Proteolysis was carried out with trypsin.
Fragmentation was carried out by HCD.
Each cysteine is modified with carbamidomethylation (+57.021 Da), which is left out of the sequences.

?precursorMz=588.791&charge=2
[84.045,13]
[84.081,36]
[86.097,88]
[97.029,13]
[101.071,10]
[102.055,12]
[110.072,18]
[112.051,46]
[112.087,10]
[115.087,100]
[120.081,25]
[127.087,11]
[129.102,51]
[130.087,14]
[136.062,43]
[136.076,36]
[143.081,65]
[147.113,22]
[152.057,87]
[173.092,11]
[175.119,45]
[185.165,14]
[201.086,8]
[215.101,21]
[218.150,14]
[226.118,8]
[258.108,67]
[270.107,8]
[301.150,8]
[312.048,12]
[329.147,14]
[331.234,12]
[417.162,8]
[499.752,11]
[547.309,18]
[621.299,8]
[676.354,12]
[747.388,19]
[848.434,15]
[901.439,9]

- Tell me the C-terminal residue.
  That is lysine (K).

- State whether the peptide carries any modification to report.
  Yes, it is modified: carbamylation on the N-terminus.

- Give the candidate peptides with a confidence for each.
  [+43.0058]-VDATAETDLAK, probability 0.99

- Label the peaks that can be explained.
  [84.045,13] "imm. E-H2O"
[84.081,36] "imm. K-NH3"
[86.097,88] "imm. L/I"
[97.029,13] "none"
[101.071,10] "none"
[102.055,12] "imm. E"
[110.072,18] "none"
[112.051,46] "none"
[112.087,10] "none"
[115.087,100] "a(1)"
[120.081,25] "none"
[127.087,11] "none"
[129.102,51] "y(1)-H2O"
[130.087,14] "y(1)-NH3"
[136.062,43] "none"
[136.076,36] "none"
[143.081,65] "b(1)"
[147.113,22] "y(1)"
[152.057,87] "none"
[173.092,11] "int. AT"
[175.119,45] "none"
[185.165,14] "none"
[201.086,8] "int. AE"
[215.101,21] "none"
[218.150,14] "y(2)"
[226.118,8] "none"
[258.108,67] "b(2)"
[270.107,8] "none"
[301.150,8] "a(3)"
[312.048,12] "none"
[329.147,14] "b(3)"
[331.234,12] "y(3)"
[417.162,8] "int. AETD"
[499.752,11] "none"
[547.309,18] "y(5)"
[621.299,8] "none"
[676.354,12] "y(6)"
[747.388,19] "y(7)"
[848.434,15] "y(8)"
[901.439,9] "none"

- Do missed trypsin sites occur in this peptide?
  The peptide contains none.